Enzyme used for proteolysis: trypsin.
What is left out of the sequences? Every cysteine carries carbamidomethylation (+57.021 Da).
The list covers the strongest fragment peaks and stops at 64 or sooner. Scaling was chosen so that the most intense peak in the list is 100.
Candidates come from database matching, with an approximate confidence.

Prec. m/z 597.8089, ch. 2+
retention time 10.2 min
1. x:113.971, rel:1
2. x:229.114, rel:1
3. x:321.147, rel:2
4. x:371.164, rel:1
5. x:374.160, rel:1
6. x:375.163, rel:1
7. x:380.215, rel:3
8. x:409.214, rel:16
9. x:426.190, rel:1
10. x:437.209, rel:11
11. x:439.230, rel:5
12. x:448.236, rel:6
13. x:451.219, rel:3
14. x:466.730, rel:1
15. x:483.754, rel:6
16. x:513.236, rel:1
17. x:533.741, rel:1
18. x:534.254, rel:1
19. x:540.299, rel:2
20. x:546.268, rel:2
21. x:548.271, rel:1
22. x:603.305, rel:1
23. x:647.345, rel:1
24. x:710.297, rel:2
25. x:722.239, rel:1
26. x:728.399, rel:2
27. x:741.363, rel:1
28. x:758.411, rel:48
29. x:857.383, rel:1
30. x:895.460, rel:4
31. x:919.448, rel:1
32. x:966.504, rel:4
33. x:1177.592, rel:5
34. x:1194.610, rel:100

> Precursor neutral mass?
It comes to 1193.603 Da, via (m/z − 1.00728) × 2.

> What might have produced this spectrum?
DIAHPINSATR
Estimated confidence: 99%

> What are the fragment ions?
548.271 = y5; 758.411 = y7; 895.460 = y8; 448.236 = y8++; 966.504 = y9; 483.754 = y9++; 540.299 = y10++; 229.114 = b2; 437.209 = b4; 534.254 = b5; 647.345 = b6; 919.448 = b9; 439.230 = y8-H2O++; 451.219 = b9-H2O++; 409.214 = a4; 1194.610 = parent; 374.160 = NSAT internal

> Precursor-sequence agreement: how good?
Using the theoretical m/z of 597.8149, one obtains an error of -10.1 ppm.

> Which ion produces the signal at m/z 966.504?
The peak at m/z 966.504 is y9: the last 9 residues (AHPINSATR), charge 1+.